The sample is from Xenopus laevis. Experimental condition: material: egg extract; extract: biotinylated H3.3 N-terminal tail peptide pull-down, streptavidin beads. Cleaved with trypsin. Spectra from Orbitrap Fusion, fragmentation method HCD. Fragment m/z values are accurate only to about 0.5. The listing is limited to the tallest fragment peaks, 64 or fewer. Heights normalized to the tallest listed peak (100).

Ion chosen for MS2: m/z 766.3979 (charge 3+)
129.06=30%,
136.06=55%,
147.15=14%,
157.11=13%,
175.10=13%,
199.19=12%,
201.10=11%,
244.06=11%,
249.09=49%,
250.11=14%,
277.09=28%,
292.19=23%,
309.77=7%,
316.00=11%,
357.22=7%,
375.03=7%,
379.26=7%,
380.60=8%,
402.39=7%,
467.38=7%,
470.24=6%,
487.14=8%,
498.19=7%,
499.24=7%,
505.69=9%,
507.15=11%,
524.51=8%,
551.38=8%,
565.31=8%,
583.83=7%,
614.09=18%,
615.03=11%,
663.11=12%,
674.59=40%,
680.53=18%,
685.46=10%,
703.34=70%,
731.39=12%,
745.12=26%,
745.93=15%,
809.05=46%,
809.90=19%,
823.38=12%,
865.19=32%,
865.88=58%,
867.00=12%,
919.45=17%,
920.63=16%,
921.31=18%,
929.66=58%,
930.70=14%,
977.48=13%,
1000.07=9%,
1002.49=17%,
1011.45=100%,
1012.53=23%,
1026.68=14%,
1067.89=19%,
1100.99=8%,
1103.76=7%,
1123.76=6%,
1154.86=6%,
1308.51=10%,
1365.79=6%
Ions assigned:
175.10  y1 +R
375.03  y3 +EA
379.26  y6++ +LIR
565.31  y9++ +KED
680.53  y11++ +TE
745.12  y12++ +E
809.05  y13++ +Q
865.88  y14++ +L
929.66  y15++ +Q
1011.45  y16++ +Y
674.59  y16+++
1067.89  y17++ +L
277.09  b2 +YL
1026.68  b16++
157.11  y1-H2O
357.22  y3-H2O
551.38  b4-NH3
249.09  a2
136.06  Imm-Y
Leading candidate: YLYQLQETEKEDLIREAR
Posterior probability: 99%
Elemental formula: C101H161N27O34
Monoisotopic mass: 2296.1699 Da
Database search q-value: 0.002
Order taken from the database: T8-E9, K10-D12, L13-R15